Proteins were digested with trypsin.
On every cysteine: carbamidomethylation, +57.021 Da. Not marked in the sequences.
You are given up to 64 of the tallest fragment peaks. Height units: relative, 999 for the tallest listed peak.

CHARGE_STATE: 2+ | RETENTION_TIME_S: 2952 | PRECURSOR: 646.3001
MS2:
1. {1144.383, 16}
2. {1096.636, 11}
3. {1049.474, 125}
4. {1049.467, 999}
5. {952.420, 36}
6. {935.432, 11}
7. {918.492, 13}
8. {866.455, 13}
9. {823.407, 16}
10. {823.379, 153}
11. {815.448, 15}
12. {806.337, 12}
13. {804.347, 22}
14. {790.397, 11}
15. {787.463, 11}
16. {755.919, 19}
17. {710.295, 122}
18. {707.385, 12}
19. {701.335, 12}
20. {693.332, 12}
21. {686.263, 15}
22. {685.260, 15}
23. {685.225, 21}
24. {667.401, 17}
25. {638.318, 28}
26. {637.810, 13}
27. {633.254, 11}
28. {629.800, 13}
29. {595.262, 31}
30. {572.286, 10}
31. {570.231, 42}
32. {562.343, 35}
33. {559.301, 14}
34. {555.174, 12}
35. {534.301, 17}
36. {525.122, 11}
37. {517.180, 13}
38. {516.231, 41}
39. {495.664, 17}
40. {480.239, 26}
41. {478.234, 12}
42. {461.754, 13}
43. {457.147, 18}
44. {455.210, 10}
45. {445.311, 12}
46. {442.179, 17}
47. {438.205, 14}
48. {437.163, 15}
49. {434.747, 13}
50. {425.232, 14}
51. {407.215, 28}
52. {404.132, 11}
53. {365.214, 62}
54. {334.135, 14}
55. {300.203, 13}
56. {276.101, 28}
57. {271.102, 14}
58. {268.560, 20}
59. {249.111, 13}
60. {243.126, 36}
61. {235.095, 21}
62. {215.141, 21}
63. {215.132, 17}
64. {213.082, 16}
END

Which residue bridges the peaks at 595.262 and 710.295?
Here the gap is 115.033, a match for aspartate (D) with its residue mass of 115.027.

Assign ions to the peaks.
y3 365.21
y4 480.24
y5 595.26
y6 710.30
y7 823.38
y8 952.42
y9 1049.47
y9-H2O 2+ 516.23
a2 215.14
internal DFA 334.14
internal PELD 455.21
internal PELDDD 685.26

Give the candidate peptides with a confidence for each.
ELPELDDDFAK - near certain, 99%